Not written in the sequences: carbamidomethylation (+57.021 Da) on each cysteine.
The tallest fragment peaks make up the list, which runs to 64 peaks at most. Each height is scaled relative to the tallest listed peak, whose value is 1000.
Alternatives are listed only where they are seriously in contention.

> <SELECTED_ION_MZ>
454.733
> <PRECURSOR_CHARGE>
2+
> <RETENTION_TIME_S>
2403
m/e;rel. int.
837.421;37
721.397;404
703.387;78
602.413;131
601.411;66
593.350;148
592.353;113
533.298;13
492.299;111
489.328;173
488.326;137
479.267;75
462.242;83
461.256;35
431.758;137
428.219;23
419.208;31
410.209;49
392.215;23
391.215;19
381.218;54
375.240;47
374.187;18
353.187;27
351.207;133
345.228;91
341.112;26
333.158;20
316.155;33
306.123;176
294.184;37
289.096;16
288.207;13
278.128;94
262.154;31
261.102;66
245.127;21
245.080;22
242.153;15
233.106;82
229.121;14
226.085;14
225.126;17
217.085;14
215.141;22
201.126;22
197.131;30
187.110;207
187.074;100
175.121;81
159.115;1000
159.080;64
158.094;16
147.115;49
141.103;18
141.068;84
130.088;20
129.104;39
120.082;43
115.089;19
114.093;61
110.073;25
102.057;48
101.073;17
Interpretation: ADETFGLR
Posterior probability: 99%
Mods: none | Chemical formula: C39H61N11O14 | Intensity explained: 17% | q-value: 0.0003 | Neutral mass: 907.451 Da
What each peak is: 102.057 E immonium, 120.082 F immonium, 158.094 y1-NH3, 159.080 a2, 175.121 y1, 187.074 b2, 288.207 y2, 345.228 y3, 353.187 y6-NH3++, 410.209 y7-H2O++, 492.299 y4, 593.350 y5, 837.421 y7
Likely also present: SVEIQGFK [z=2] - 147.115 y1, 187.110 b2, 294.184 y2, 316.155 b3, 351.207 y3, 479.267 y4, 592.353 y5, 721.397 y6

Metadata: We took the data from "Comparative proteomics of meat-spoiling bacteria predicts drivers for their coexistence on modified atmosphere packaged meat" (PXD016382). Recorded for this sample: material: bacterial cells; medium: meat simulation medium; time: exponential growth phase. Enzymatic digestion was performed using trypsin. Mass spectrometer: Q Exactive HF-X. Fragmentation method: HCD.